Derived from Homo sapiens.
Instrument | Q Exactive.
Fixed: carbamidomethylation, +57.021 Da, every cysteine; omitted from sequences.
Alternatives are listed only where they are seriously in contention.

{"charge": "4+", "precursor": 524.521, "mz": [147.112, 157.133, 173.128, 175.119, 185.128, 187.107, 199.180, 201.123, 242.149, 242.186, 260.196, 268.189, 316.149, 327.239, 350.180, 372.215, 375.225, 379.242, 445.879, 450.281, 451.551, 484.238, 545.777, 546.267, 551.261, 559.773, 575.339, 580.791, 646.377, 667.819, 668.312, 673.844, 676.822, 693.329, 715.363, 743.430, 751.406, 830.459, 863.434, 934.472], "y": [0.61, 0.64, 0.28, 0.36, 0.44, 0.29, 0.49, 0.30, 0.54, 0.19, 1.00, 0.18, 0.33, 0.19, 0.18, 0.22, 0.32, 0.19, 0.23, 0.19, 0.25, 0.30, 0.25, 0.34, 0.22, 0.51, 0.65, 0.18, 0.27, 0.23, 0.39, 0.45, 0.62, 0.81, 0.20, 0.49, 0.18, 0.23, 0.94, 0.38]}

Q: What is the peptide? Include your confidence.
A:
- KIHALCEEHFSPASLDLK (almost certain)

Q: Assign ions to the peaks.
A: 147.112: y1; 260.196: y2; 375.225: y3; 575.339: y5; 646.377: y6; 743.430: y7; 372.215: y7++; 830.459: y8; 242.186: b2; 379.242: b3; 450.281: b4; 559.773: b9++; 676.822: b11++; 451.551: b11+++; 551.261: b9-NH3++; 667.819: b11-H2O++; 668.312: b11-NH3++; 157.133: int(AL-CO); 173.128: int(SL-CO); 185.128: int(AL); 201.123: int(SL); 316.149: int(SLD); 484.238: int(PASLD)

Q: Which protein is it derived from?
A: Endoribonuclease Dicer (DICER1, Q9UPY3), residues 354 to 371.

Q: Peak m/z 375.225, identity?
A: m/z 375.225 is identified as y3, representing the last 3 residues (DLK), charge 1+.